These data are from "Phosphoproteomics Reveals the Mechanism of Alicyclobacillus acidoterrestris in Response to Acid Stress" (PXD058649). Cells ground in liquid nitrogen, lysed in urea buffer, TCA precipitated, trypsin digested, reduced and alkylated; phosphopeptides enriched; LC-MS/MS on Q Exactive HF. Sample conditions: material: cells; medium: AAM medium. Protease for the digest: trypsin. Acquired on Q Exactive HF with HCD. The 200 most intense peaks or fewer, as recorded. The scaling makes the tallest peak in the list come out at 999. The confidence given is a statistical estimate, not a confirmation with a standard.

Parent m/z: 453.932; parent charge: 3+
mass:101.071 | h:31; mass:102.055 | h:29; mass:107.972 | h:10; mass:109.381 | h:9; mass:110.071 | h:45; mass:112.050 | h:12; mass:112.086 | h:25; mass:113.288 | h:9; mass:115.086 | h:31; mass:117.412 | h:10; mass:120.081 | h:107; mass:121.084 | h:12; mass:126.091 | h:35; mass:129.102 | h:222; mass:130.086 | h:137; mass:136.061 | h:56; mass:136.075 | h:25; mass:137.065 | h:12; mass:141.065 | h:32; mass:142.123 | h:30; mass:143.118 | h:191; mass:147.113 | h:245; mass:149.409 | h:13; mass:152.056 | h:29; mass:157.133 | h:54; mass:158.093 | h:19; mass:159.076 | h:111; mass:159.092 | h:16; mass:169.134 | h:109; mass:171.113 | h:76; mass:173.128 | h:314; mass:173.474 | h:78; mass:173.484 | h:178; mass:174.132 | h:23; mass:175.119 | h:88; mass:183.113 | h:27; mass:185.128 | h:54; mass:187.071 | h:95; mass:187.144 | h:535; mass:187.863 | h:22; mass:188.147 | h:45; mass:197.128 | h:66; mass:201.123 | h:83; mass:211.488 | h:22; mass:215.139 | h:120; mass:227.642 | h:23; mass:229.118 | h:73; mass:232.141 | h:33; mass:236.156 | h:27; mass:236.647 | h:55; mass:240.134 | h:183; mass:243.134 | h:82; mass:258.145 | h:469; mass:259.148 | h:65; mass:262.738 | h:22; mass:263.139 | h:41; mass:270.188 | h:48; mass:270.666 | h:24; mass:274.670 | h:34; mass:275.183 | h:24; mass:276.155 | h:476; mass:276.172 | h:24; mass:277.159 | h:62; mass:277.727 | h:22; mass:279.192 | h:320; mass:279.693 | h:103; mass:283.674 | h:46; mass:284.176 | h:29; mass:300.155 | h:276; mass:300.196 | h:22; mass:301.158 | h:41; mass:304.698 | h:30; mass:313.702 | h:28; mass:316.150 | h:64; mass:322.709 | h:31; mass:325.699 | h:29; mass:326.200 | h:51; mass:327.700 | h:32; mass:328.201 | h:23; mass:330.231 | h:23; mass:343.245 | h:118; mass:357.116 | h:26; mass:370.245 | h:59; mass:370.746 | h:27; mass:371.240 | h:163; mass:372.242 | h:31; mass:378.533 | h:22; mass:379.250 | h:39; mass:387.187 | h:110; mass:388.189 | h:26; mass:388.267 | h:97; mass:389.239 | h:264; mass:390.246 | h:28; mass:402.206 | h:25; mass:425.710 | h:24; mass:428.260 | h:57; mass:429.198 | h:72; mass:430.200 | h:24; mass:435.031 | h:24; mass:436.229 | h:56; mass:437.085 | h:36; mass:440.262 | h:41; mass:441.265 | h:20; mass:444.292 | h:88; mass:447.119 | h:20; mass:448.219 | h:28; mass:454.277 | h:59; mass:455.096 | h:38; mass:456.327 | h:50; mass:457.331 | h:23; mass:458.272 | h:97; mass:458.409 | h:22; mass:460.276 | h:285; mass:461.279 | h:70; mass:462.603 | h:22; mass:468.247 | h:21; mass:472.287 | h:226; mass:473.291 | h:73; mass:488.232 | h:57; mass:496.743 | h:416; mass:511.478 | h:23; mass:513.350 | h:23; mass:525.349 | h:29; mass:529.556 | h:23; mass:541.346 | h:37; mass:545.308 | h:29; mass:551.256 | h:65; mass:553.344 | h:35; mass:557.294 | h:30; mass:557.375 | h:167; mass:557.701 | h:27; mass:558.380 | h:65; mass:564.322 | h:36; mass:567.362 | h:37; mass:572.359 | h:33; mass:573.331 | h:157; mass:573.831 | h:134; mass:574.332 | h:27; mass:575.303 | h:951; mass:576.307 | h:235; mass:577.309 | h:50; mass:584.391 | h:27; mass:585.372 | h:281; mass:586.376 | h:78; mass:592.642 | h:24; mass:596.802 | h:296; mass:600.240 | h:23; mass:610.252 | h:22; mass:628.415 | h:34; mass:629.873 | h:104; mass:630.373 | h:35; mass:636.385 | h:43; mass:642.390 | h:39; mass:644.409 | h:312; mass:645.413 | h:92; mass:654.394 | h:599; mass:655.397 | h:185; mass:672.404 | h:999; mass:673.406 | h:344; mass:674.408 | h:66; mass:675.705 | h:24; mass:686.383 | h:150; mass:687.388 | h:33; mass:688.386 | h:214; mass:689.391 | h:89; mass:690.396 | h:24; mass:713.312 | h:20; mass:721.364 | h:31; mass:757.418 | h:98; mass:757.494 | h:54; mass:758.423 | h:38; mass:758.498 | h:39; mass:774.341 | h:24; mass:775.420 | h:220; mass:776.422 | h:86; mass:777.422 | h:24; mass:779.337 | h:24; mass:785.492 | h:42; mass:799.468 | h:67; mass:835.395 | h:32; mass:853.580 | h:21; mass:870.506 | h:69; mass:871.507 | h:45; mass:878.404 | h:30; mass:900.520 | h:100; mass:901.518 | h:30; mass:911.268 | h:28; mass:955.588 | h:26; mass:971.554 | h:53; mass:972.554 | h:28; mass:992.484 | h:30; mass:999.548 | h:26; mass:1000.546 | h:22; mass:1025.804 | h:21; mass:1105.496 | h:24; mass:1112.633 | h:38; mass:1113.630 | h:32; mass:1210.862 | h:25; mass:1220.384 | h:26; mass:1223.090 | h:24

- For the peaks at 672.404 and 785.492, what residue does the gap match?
  That is a gap of 113.088, so it matches leucine or isoleucine (L/I) (residue mass 113.084).

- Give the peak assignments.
  147.113 = y(1) | 276.155 = y(2) | 389.239 = y(3) | 460.276 = y(4) | 575.303 = y(5) | 688.386 = y(6) | 775.420 = y(7) | 573.331 = y(10)²⁺ | 629.873 = y(11)²⁺ | 215.139 = b(2) | 371.240 = b(3) | 472.287 = b(4) | 236.647 = b(4)²⁺ | 585.372 = b(5) | 672.404 = b(6) | 785.492 = b(7) | 900.520 = b(8) | 971.554 = b(9) | 129.102 = y(1)-H2O | 130.086 = y(1)-NH3 | 258.145 = y(2)-H2O | 557.294 = y(5)-H2O | 564.322 = y(10)-H2O²⁺ | 197.128 = b(2)-H2O | 227.642 = b(4)-H2O²⁺ | 567.362 = b(5)-H2O | 654.394 = b(6)-H2O | 327.700 = b(6)-H2O²⁺ | 187.144 = a(2) | 343.245 = a(3) | 444.292 = a(4) | 557.375 = a(5) | 644.409 = a(6) | 757.494 = a(7) | 157.133 = internal-AI-CO | 159.076 = internal-DA-CO | 173.128 = internal-LS-CO | 183.113 = internal-LS-H2O | 185.128 = internal-AI | 187.071 = internal-DA | 201.123 = internal-LS | 229.118 = internal-ID | 243.134 = internal-IE | 300.155 = internal-IDA | 316.150 = internal-SID | 387.187 = internal-SIDA | 429.198 = internal-DAIE | 458.272 = internal-RTLS | 102.055 = Imm-E | 112.086 = Imm-R-NH3 | 174.132 = internal-LS-CO 13C | 188.147 = a(2) 13C | 259.148 = y(2)-H2O 13C | 277.159 = y(2) 13C | 301.158 = internal-IDA 13C | 328.201 = b(6)-H2O²⁺ 13C | 372.242 = b(3) 13C | 388.189 = internal-SIDA 13C | 390.246 = y(3) 13C | 430.200 = internal-DAIE 13C | 461.279 = y(4) 13C | 473.291 = b(4) 13C | 558.380 = a(5) 13C | 573.831 = y(10)²⁺ 13C | 574.332 = y(10)²⁺ 13C2 | 576.307 = y(5) 13C | 577.309 = y(5) 13C2 | 586.376 = b(5) 13C | 630.373 = y(11)²⁺ 13C | 645.413 = a(6) 13C | 655.397 = b(6)-H2O 13C | 673.406 = b(6) 13C | 674.408 = b(6) 13C2 | 689.391 = y(6) 13C | 690.396 = y(6) 13C2 | 758.498 = a(7) 13C | 776.422 = y(7) 13C | 777.422 = y(7) 13C2 | 901.518 = b(8) 13C | 972.554 = b(9) 13C

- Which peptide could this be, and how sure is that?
  TIRTLSIDAIEK (0.99)

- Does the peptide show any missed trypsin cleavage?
  1, after R3.